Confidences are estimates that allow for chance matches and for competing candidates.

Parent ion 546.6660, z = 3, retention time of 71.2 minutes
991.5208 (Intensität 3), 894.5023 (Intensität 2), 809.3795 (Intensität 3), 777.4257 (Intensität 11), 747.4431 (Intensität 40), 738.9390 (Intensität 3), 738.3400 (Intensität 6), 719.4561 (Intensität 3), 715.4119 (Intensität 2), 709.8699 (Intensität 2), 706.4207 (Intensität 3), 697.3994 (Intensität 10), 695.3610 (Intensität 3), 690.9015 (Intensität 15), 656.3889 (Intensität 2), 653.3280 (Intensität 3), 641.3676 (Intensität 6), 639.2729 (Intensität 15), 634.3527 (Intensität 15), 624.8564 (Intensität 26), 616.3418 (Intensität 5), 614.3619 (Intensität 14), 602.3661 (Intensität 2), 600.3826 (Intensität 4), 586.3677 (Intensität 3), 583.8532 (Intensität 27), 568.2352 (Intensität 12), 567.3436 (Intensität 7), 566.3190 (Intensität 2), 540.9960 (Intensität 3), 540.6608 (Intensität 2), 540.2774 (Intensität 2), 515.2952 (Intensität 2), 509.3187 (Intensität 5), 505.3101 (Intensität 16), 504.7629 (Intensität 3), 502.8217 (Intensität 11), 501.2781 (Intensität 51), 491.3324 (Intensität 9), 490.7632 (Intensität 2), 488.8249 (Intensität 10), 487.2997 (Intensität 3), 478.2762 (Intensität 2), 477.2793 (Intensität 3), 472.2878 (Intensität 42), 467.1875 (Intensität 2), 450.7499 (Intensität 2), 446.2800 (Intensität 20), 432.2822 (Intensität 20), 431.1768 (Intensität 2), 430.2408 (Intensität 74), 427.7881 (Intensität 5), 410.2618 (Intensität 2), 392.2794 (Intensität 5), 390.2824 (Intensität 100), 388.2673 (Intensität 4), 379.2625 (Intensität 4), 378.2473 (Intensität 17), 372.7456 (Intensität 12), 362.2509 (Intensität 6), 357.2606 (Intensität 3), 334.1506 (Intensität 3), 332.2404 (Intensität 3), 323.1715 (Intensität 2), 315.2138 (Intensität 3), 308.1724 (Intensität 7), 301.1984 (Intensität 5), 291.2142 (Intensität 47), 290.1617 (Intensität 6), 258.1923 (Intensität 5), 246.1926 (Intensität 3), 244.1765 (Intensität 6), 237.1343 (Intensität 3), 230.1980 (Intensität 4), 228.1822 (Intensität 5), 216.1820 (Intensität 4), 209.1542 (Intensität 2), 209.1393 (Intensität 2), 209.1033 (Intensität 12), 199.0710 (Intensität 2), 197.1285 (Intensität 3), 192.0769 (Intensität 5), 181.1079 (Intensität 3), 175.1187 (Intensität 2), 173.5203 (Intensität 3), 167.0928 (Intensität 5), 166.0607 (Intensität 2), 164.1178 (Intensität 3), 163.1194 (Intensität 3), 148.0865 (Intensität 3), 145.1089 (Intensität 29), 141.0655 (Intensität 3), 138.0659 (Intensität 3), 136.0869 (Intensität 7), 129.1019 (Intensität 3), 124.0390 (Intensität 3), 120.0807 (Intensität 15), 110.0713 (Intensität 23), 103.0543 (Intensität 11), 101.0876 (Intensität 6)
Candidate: (+144.10)-LVDK(+144.10)FLEDVK(+144.10), probability 99%
PTMs: an iTRAQ 4-plex tag on the N-terminus, an iTRAQ 4-plex tag on K4 and an iTRAQ 4-plex tag on K10 | Monoisotopic mass: 1636.9765 Da | Mass error: -0.2 ppm | Matched intensity: 43% | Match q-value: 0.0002 | Protein: Alpha-1-antitrypsin (SERPINA1, P01009) | Precursor neutral mass: 1636.976 Da | Residues the ladder does not order: none
Peak assignments: 291.2142 (y1) | 390.2824 (y2) | 505.3101 (y3) | 634.3527 (y4) | 894.5023 (y6) | 583.8532 (y7++) | 641.3676 (y8++) | 690.9015 (y9++) | 258.1923 (b1) | 357.2606 (b2) | 472.2878 (b3) | 372.7456 (b4++) | 446.2800 (b5++) | 502.8217 (b6++) | 567.3436 (b7++) | 624.8564 (b8++) | 487.2997 (y3-H2O) | 616.3418 (y4-H2O) | 230.1980 (a1) | 540.6608 (p-H2O+++) | 120.0807 (immonium F) | 145.1089 (tag ion) | 540.9960 (p-H2O+++ 13C)

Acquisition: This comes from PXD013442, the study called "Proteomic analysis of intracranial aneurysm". organism=Homo sapiens. Sample conditions: material: brain vessel tissue; groups in itraq mix: control and three intracranial aneurysm subgroups (pooled). Digest: trypsin. How were the spectra acquired? On LTQ Orbitrap, using HCD.